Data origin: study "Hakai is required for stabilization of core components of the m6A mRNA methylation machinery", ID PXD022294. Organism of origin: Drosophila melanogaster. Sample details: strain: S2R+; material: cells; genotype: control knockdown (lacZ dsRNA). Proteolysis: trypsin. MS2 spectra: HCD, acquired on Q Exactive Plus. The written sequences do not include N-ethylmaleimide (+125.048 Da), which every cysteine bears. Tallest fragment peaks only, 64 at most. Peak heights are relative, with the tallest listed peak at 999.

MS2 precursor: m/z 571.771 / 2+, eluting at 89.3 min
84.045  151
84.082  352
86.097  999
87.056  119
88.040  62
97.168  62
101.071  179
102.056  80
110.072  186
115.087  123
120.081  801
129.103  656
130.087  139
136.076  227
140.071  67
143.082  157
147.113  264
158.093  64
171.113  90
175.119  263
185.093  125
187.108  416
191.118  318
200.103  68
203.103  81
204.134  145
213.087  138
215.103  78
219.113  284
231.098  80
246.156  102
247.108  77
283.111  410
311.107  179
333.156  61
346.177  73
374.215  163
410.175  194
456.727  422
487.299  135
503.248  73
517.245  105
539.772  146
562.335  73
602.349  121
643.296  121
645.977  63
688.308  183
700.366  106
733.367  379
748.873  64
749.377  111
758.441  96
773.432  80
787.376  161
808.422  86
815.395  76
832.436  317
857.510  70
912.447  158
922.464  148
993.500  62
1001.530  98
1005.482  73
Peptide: ETPDSFYVGK (near certain)
Modifications: none
Formula: C52H75N11O18
Monoisotopic mass: 1141.5292 Da
Bond coverage: 5 of 9
Residues whose order the peaks leave open: E1-T2, S5-V8
Peak assignments: F immonium (120.08), y1-H2O (129.10), y8^2 (456.73), y2-NH3 (187.11), K-NH3 immonium (84.08), y1 (147.11), Y immonium (136.08), y8 (912.45), E-H2O immonium (84.05), y2 (204.13), y1-NH3 (130.09), b2-H2O (213.09), y6 (700.37), a2 (203.10), a1 (102.06), b2 (231.10), y7 (815.40), D immonium (88.04)